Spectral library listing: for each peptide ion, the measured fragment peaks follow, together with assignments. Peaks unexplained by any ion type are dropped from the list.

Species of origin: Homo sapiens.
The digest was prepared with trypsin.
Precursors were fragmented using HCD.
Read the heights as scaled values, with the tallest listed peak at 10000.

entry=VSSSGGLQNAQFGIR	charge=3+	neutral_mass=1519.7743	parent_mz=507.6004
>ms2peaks
* 120.0811 : 1415 <F immonium>
* 158.0926 : 870 <y1-NH3>
* 159.1130 : 2913 <a2>
* 169.0972 : 395 <b2-H2O>
* 175.1193 : 2323 <y1>
* 186.0877 : 361 <int(NA)>
* 187.1079 : 3662 <b2>
* 200.1034 : 405 <int(AQ)>
* 202.0823 : 350 <int(SGG)>
* 228.1356 : 345 <int(GGL)>
* 242.1493 : 328 <int(LQ)>
* 243.1098 : 407 <int(QN)>
* 256.1288 : 754 <b3-H2O>
* 289.1135 : 348 <int(SSGG)>
* 314.1462 : 778 <int(QNA)>
* 315.1657 : 720 <int(SGGL)>
* 328.1986 : 291 <y3-NH3>
* 343.1582 : 255 <b4-H2O>
* 345.2245 : 5469 <y3>
* 356.1951 : 274 <int(LQN)>
* 457.2027 : 828 <b6-H2O>
* 475.2145 : 1145 <b6>
* 475.2682 : 742 <y4-NH3>
* 492.2932 : 10000 <y4>
* 560.3040 : 740 <a7>
* 570.2903 : 703 <b7-H2O>
* 588.2997 : 920 <b7>
* 603.3298 : 2051 <y5-NH3>
* 620.3518 : 8501 <y5>
* 691.3889 : 4966 <y6>
* 698.3428 : 284 <b8-H2O>
* 702.3566 : 248 <y14-H2O 2+>
* 716.3576 : 850 <b8>
* 788.4069 : 1456 <y7-NH3>
* 805.4315 : 8003 <y7>
* 830.4027 : 753 <b9>
* 916.4630 : 1855 <y8-NH3>
* 933.4974 : 1997 <y8>
END
How sure: 0.99

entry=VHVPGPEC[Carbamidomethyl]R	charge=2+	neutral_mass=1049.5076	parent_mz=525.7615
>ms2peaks
* 102.0553 : 226 <E immonium>
* 110.0715 : 590 <H immonium>
* 175.1189 : 431 <y1>
* 209.1395 : 773 <a2>
* 237.1344 : 8472 <b2>
* 318.1922 : 221 <b3-H2O>
* 335.1495 : 410 <y2>
* 336.2027 : 6523 <b3>
* 358.1623 : 288 <y6 2+>
* 407.6975 : 169 <y7 2+>
* 476.2261 : 258 <y8 2+>
* 618.2657 : 321 <y5>
* 698.2886 : 221 <y6-NH3>
* 715.3187 : 10000 <y6>
* 814.3878 : 2129 <y7>
END
How sure: 0.99